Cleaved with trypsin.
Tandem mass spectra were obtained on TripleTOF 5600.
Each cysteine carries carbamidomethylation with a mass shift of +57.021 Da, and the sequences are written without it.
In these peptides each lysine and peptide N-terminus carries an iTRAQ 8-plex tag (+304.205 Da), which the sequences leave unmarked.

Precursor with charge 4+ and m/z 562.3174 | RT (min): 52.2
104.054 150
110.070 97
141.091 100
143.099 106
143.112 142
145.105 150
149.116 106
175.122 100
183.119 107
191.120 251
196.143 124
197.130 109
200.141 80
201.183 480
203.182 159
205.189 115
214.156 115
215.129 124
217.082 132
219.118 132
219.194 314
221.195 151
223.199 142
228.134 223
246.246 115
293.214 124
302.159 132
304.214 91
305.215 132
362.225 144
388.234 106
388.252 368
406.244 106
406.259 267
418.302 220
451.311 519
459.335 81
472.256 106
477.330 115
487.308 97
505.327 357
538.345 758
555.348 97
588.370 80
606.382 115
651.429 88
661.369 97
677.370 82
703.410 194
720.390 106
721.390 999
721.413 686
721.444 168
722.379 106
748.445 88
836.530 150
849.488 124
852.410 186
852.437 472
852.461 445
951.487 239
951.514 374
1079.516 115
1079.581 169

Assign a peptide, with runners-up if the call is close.
TVTDMVQLAFANISK (firm, 99%)

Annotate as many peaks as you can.
104.05	immonium M
406.26	b1
451.31	y1
472.26	int. MVQL
477.33	a2
505.33	b2
538.35	y2
588.37	b3-H2O
606.38	b3
651.43	y3
721.41	b4
748.45	y4-NH3
836.53	y5
852.44	b5
951.51	b6
1079.58	b7

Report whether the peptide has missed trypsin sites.
None.

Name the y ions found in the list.
y1, y2, y3 and y5.

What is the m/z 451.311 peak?
The ion y1 accounts for m/z 451.311: the last residue (K), charge 1+.